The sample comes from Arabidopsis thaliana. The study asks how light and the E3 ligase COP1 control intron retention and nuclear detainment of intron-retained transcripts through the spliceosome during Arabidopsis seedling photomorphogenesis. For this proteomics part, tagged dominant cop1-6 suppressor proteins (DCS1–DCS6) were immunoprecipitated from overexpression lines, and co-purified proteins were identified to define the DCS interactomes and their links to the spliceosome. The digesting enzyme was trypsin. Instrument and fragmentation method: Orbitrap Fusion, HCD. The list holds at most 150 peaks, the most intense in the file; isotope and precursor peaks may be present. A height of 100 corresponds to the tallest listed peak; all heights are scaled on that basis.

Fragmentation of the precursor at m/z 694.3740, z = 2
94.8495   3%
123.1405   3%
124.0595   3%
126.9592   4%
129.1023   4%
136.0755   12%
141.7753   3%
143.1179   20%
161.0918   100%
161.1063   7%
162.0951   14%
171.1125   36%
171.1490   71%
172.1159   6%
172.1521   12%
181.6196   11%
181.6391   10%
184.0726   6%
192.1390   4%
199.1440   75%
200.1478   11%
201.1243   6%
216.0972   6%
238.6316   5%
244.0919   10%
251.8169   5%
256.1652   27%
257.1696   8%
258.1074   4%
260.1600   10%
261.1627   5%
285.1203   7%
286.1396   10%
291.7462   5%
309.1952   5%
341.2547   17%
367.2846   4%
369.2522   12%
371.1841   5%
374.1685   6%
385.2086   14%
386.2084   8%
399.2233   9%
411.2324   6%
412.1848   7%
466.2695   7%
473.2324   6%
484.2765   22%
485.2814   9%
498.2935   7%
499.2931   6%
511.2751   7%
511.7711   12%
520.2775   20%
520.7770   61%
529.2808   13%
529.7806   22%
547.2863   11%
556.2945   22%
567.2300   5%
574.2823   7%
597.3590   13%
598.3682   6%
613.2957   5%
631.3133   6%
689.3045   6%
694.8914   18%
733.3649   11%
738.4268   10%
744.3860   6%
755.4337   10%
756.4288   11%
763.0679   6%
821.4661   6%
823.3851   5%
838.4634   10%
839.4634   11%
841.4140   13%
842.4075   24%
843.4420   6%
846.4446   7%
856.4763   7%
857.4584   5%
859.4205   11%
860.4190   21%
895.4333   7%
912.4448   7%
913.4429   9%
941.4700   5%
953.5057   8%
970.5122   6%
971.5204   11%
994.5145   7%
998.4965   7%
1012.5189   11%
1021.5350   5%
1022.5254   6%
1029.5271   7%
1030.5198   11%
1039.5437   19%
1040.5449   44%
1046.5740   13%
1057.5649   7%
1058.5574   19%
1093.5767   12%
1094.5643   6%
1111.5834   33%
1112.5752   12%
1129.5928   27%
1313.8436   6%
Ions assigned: 161.0918 y2+, 260.1600 y3+, 199.1440 b2+, 256.1652 b3+, 369.2522 b4+, 484.2765 b5+, 597.3590 b6+, 755.4337 b8+, 856.4763 b9+, 970.5122 b10+, 466.2695 b5-H2O+, 838.4634 b9-H2O+, 1039.5437 b11-H2O+, 171.1490 a2+, 341.2547 a4+, 286.1396 int. GID, 374.1685 int. GTTN, 385.2086 int. VGID, 399.2233 int. GIDL, 162.0951 y2+ iso1, 172.1521 a2+ iso1, 200.1478 b2+ iso1, 257.1696 b3+ iso1, 261.1627 y3+ iso1, 386.2084 int. VGID iso1, 485.2814 b5+ iso1
Potential peptides:
  VVGIDLGTTNSAVAA (99%)
Mods: none; Formula: C59H102N16O22; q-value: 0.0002; Measured neutral mass: 1386.733 Da; Peptide ends: one end was not made by the enzyme